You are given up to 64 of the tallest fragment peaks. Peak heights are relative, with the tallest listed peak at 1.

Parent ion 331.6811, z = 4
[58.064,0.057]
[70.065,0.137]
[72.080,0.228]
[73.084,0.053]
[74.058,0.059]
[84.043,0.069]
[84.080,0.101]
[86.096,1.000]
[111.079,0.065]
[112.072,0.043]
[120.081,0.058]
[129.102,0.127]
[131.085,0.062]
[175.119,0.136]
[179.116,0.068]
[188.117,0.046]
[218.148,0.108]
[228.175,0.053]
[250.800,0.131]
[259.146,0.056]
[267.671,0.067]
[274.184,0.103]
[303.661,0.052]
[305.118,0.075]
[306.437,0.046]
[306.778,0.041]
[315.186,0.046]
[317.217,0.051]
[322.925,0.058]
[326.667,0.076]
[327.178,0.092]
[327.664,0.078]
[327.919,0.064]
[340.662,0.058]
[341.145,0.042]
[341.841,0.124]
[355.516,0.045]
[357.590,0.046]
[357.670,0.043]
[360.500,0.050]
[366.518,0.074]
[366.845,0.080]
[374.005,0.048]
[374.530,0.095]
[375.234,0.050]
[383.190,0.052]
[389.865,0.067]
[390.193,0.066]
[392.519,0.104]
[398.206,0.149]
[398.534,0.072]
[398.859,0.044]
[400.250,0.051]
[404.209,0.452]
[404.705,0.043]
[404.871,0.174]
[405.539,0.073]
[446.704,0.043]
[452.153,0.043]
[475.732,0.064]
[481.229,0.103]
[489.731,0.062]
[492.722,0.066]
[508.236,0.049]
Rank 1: no reliable match
Measured neutral mass: 1322.695 Da

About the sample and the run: The material is from Haloferax mediterranei ATCC 33500. Sample conditions: strain: R-4 (ATCC 33500); material: membrane fraction (detergent micelles); genotype: wild type; treatment: anaerobic with 50 mM nitrate (denitrifying); time: 6 days anaerobic incubation; medium: 20% salt water with 0.5% yeast extract; extract: Triton X-100 solubilised membrane proteins; method: reversed-phase peptide LC, positive ESI QTOF, Auto MS/MS. Cleavage enzyme: trypsin. Fragmentation was done with CID.